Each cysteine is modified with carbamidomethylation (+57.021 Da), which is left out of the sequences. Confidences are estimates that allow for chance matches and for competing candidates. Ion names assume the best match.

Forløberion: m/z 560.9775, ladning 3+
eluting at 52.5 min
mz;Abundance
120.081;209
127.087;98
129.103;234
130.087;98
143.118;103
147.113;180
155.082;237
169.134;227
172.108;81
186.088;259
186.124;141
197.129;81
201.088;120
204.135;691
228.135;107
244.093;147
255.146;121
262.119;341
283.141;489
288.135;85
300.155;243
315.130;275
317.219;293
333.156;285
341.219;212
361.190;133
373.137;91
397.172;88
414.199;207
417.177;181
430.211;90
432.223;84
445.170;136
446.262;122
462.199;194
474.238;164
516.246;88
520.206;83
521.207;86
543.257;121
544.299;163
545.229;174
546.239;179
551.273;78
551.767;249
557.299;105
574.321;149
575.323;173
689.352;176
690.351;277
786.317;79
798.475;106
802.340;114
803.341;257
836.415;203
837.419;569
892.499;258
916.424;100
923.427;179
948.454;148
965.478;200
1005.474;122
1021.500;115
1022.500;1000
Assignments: y1 +K at 147.113, y3 +PP at 341.219, y7 at 798.475, b4 at 414.199, y1-H2O at 129.103, y1-NH3 at 130.087, b4-NH3 at 397.172, a2 at 143.118
Interpretation: VADQVADLASIEKPPK
ID confidence: 0.90
Modifications: none | Monoisotopic mass: 1679.9094 Da | Mass error: +0.8 ppm | Explained intensity: 10% | Bond coverage: 4 of 15 | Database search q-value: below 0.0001 | From protein: Translation initiation factor IF-3 (infC, Q2RHN0) | Residues: 125-140 | Neutral mass: 1679.911 Da

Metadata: Species of origin: Moorella thermoacetica ATCC 39073. Proteomics of the Moorella thermoacetica-CdS photosynthetic biohybrid system, aiming to clarify electron transport, CO2 fixation and energy production. Experimental condition: strain: ATCC 39073. Digestion enzyme: trypsin. Fragmentation: HCD; instrument: Orbitrap Fusion Lumos.